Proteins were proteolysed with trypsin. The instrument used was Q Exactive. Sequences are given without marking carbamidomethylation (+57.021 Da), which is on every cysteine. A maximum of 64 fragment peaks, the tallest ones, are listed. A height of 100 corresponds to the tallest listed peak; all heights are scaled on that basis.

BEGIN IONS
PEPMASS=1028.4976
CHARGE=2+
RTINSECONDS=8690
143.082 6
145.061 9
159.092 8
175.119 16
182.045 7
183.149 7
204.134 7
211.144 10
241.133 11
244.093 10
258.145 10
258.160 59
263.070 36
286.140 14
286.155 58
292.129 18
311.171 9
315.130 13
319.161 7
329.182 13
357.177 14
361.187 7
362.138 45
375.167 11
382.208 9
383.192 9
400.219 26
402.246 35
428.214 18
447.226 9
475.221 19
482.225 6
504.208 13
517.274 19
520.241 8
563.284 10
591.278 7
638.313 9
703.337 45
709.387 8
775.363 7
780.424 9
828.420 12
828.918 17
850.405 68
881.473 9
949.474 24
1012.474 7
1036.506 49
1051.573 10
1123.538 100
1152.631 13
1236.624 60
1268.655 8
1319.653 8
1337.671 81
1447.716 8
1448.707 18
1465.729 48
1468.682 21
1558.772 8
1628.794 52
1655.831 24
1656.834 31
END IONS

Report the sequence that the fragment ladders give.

The precursor's neutral mass is 2054.981 Da, given m/z 1028.4976 and charge 2+.

y series from the C-terminal end, starting value H2O + H+ (19.018):
y1 175.119: +156.101 = R
y3 402.246: +227.127 = perhaps A + R, or L/I + N, or Q + V (order unknown)
y4 517.274: +115.028 = D
y(n) 703.337: +186.063 = perhaps W, or A + D, or E + G (order unknown)
y(n) 850.405: +147.068 = F
y(n) 949.474: +99.069 = V
y(n) 1036.506: +87.032 = S
y(n) 1123.538: +87.032 = S
y(n) 1236.624: +113.086 = L/I
y(n) 1337.671: +101.047 = T
y(n) 1465.729: +128.058 = Q
y(n) 1628.794: +163.065 = Y
Gap from the last y ion to MH+: 427.19 = unidentified residues

The b-ion series, read from the N-terminus, with a start of 1.007 (one proton):
b2 143.082: +142.075 = perhaps A + A
b4 315.130: +172.048 = perhaps D + G (order unknown)
b5 428.214: +113.084 = L/I
b6 591.278: +163.064 = Y

Together the steps give (142.075 Da)(172.048 Da)LYQTLSSVF(186.063 Da)D(227.127 Da)R, with each open stretch written as its mass. L stands for leucine or isoleucine, which have the same mass.

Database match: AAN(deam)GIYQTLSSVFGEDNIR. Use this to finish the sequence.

142.075 = AA (calculated 142.074)
172.048 = N(deam)G (calculated 172.048)
186.063 = GE (calculated 186.064)
227.127 = NI (calculated 227.127)
Peptide mass: 2054.991 Da (calculated).

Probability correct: 0.90
Peak labels: [(1123.538, "y10"), (1337.671, "y12"), (850.405, "y7"), (1236.624, "y11"), (1628.794, "y14"), (1036.506, "y9"), (1465.729, "y13"), (703.337, "y6"), (402.246, "y3"), (400.219, "a5"), (949.474, "y8"), (517.274, "y4"), (428.214, "b5"), (1448.707, "y13-NH3"), (292.129, "YQ internal"), (175.119, "y1"), (286.140, "N(deam)GI internal"), (357.177, "AN(deam)GI internal"), (315.130, "b4"), (244.093, "AN(deam)G internal"), (563.284, "a6"), (1447.716, "y13-H2O"), (1319.653, "y12-H2O"), (591.278, "b6"), (143.082, "b2")]